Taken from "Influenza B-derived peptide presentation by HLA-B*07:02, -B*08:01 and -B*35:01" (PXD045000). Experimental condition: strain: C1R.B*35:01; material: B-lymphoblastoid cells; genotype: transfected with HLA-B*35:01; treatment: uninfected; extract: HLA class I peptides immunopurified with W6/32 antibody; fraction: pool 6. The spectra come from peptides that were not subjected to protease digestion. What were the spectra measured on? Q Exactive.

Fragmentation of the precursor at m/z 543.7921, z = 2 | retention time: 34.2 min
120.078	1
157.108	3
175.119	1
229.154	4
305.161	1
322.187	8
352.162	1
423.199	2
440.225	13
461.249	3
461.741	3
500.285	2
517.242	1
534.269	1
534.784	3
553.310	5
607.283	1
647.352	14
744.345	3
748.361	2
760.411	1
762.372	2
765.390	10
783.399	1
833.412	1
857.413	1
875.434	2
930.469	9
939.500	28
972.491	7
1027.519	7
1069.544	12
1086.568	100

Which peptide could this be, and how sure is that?
1) RPADIPDRF, near certain

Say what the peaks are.
parent = 1086.568, y5 = 647.352, b4 = 440.225, b7 = 765.390, y8 = 930.469, y2 = 322.187, b5 = 553.310, b8(2+) = 461.249, parent-H2O(2+) = 534.784, b4-NH3 = 423.199, b7-NH3 = 748.361, y6 = 762.372, y4 = 534.269, y7 = 833.412, y2-NH3 = 305.161, y4-NH3 = 517.242